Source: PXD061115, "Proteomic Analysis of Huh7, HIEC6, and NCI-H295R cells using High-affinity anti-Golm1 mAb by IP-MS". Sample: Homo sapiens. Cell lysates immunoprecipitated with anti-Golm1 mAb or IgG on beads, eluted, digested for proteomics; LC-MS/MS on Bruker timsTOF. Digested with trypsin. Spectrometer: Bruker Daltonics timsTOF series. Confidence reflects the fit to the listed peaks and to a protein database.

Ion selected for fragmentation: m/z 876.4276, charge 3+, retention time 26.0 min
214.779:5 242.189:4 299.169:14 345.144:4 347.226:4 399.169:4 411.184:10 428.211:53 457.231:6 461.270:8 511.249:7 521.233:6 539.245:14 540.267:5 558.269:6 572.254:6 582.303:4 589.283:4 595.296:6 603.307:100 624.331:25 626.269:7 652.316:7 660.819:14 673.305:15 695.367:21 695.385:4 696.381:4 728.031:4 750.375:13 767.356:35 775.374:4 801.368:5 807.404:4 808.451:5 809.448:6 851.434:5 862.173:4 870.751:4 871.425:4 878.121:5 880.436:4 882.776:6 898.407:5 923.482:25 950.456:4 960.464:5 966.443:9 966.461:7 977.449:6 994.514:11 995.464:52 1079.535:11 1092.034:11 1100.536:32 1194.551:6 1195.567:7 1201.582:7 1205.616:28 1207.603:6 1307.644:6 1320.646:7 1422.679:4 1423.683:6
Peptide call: VQAEPPQTDIDLDPNADLAYNSLK
Chance of being right: 0.99
Other candidates: none
PTMs: none
Elemental formula: C114H179N29O42
Intensity explained: 63%
Backbone bonds with an ion: 16 of 23
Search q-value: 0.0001
Measured neutral mass: 2626.261 Da
Order not fixed by the main ion series: V1-A3, P5-Q7, P14-N15, S22-K24
Assignments: 603.307 = y11^2, 428.211 = b4, 1100.536 = y20^2, 1205.616 = y11, 624.331 = y5, 923.482 = y8, 695.367 = y6, 539.245 = int PPQTD, 299.169 = b3, 660.819 = y12^2, 750.375 = b7, 1079.535 = b10, 1092.034 = y20-NH3^2, 994.514 = y9, 411.184 = b4-NH3, 461.270 = y4, 1320.646 = y12, 966.461 = b9, 652.316 = y12-NH3^2, 511.249 = int PNADL, 1194.551 = b11, 1423.683 = b13 13C, 1307.644 = b12, 851.434 = b8, 808.451 = y7, 347.226 = y3, 1422.679 = b13, 870.751 = parent-NH3^3, 880.436 = y16-NH3^2